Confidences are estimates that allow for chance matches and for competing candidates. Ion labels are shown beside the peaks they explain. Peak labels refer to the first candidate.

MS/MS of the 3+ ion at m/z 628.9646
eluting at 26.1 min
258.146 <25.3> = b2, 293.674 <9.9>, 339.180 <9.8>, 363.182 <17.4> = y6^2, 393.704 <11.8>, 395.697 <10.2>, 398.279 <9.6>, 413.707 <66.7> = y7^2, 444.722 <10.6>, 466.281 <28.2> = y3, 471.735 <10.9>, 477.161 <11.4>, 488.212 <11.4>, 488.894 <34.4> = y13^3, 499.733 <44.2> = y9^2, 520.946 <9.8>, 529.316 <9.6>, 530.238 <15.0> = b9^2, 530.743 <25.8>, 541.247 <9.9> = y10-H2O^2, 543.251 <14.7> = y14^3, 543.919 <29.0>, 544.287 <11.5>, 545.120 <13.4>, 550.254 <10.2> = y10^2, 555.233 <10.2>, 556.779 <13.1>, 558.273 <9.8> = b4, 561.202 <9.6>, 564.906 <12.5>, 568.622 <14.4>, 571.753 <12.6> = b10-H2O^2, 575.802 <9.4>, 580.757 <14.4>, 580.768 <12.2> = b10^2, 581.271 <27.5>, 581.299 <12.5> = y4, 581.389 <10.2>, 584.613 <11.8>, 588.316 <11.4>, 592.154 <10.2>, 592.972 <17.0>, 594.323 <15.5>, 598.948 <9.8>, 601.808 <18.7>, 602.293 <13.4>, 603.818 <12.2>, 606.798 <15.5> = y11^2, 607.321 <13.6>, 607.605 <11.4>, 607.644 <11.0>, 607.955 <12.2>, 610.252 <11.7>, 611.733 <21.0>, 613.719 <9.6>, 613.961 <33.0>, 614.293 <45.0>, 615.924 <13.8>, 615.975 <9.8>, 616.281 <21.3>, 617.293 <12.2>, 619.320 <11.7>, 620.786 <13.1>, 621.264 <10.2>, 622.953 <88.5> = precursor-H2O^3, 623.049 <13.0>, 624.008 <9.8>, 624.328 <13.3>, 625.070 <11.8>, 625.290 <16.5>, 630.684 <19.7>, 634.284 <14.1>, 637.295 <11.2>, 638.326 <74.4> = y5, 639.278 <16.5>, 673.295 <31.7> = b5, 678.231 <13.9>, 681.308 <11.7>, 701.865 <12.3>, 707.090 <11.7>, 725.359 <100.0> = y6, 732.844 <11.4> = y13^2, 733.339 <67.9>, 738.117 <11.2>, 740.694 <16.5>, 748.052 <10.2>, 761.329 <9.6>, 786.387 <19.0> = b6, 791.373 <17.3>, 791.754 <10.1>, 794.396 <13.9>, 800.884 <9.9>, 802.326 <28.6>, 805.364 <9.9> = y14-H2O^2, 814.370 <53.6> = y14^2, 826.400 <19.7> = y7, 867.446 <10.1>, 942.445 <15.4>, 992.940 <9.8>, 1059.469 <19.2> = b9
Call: (cam)-SLYHDITGDTSGDYRK
Estimated confidence: 0.70
Observed mass: 1883.872 Da

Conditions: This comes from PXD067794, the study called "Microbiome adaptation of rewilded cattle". The material is from Bos taurus. Recorded for this sample: material: feces; setting: rewilded free-ranging herd, forest and coastal foraging; extract: microbial cell protein, in-gel tryptic digest. Protease used: trypsin. Which instrument? timsTOF Pro.